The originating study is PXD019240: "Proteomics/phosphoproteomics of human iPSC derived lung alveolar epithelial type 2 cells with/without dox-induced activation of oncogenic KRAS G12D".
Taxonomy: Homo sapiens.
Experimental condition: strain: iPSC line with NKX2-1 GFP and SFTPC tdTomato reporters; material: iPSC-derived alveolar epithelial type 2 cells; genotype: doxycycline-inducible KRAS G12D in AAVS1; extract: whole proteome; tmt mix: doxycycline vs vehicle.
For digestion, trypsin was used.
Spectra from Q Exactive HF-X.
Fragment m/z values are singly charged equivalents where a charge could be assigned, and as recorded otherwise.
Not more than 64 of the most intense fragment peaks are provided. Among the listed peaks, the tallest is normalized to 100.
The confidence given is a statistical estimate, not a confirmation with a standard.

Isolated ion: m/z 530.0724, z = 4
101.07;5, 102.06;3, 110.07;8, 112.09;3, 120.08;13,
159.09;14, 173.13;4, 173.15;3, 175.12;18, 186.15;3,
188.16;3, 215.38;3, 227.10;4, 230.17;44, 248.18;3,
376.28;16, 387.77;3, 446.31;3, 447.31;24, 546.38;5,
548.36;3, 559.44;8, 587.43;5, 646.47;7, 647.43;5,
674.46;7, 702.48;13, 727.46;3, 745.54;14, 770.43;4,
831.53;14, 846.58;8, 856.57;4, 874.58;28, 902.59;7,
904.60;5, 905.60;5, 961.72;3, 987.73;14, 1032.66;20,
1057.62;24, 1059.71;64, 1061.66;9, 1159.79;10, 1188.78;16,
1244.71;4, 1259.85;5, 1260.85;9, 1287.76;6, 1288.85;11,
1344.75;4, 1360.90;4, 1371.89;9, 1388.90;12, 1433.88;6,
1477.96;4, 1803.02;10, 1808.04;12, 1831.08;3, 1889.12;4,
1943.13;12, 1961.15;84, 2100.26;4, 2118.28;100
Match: (+229.16)-K(+229.16)SVTWPEEGK(+229.16)LR, probability 99%
PTMs: a TMT 6/10/11-plex tag on the N-terminus, a TMT 6/10/11-plex tag on K1 and a TMT 6/10/11-plex tag on K10
Elemental formula: C88[13C]12H164N21[15N]3O25
Mass error: -0.4 ppm
Bonds covered: 8 of 11
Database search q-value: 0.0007
Observed mass: 2116.260 Da
Order not fixed by the main ion series: P6-E7, G9-L11
Labelled peaks: {"intact tag": 230.17, "b4+": 874.58, "y7+": 1057.62, "y1+": 175.12, "imm(W)": 159.09, "y5+": 831.53, "a3+": 745.54, "y4+": 702.48, "a4+": 846.58, "a1+": 559.44, "b2+": 674.46, "a2+": 646.47, "b1+": 587.43, "internal PEEGK(+229.16)": 770.43, "b4-H2O+": 856.57, "y9+": 1344.75, "imm(R-NH3)": 112.09, "imm(E)": 102.06}